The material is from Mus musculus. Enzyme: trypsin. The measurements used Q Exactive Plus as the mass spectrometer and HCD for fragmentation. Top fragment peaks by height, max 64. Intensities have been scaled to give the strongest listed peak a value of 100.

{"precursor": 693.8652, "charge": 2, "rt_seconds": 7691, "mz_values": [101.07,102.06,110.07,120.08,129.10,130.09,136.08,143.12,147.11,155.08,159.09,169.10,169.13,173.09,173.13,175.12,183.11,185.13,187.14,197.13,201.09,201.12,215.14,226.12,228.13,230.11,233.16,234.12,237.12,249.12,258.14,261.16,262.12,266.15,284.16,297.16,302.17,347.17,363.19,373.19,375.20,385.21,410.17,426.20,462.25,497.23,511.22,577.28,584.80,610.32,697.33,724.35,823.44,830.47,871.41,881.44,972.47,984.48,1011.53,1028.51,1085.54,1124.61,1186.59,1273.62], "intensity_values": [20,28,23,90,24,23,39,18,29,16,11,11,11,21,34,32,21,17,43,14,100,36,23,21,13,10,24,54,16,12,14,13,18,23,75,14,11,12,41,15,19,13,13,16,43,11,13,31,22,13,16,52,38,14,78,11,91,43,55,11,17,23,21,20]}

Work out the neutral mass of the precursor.
By the relation M = (m/z − 1.00728) × 2, M is 1385.716 Da.

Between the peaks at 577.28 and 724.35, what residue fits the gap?
The distance between the peaks is 147.07, which fits the residue mass of phenylalanine (F), 147.07.

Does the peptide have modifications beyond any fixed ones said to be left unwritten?
Yes. Present: deamidation on N8.

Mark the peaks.
147.11	y1 +K
363.19	y3 +SE
462.25	y4 +V
577.28	y5 +N[Deamidated]
724.35	y6 +F
972.47	y8 +TF
1085.54	y9 +L
1186.59	y10 +T
1273.62	y11 +S
201.12	b2 +IS
302.17	b3 +T
129.10	y1-H2O
130.09	y1-NH3
258.14	y2-H2O
584.80	y10-H2O²⁺
183.11	b2-H2O
284.16	b3-H2O
173.13	a2
187.14	internal TL-CO
197.13	internal TL-H2O
215.14	internal TL
249.12	internal TF
410.17	internal FFN[Deamidated]
511.22	internal TFFN[Deamidated]
102.06	immonium E
120.08	immonium F

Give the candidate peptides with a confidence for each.
ISTLTFFN[Deamidated]VSEK
How sure: 99%

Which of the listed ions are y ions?
y1, y3, y4, y5, y6, y8, y9, y10 and y11.

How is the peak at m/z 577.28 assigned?
At m/z 577.28 the ion is y5, which denotes the last 5 residues (NVSEK), charge 1+.